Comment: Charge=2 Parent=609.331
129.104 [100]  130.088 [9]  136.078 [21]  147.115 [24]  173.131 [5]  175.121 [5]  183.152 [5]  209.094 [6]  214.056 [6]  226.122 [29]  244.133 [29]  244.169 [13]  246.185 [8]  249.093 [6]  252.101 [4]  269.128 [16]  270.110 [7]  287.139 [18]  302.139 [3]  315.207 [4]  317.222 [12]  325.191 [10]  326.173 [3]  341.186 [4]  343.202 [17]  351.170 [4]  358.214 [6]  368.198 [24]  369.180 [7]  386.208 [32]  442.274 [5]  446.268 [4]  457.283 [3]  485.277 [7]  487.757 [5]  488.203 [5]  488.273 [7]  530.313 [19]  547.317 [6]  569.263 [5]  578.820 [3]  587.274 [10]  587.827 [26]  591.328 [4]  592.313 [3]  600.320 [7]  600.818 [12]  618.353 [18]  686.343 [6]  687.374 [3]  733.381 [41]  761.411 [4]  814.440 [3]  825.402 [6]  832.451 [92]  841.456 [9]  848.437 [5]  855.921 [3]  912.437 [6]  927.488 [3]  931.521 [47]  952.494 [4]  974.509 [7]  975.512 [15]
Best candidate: (+43.01)-DKVVDATEAVK
Estimated confidence: very likely, 85%
Other contenders: n/a
Molecular formula: C51H88N14O20; Cleavages seen: 10 of 10; Precursor neutral mass: 1216.647 Da; Residues the ladder does not order: none
Explained peaks:
y_1: 147.115
y_2: 246.185
y_3: 317.222
y_4: 446.268
y_5: 547.317
y_6: 618.353
y_7: 733.381
y_8: 832.451
y_9: 931.521
y_10++: 530.313
b_2: 287.139
b_3: 386.208
b_4: 485.277
y_1-H2O: 129.104
y_1-NH3: 130.088
y_8-H2O: 814.440
b_2-H2O: 269.128
b_2-NH3: 270.110
b_3-H2O: 368.198
b_3-NH3: 369.180
a_3: 358.214
a_4: 457.283
precursor-H2O++: 600.320
precursor-NH3++: 600.818
int. ATE: 302.139
int. KVVD: 442.274

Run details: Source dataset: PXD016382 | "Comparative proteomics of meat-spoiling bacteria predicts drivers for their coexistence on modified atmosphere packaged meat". Sample conditions: material: bacterial cells; medium: meat simulation medium; time: exponential growth phase. The proteins underwent trypsin digestion. The measurements used Q Exactive HF-X as the mass spectrometer and HCD for fragmentation.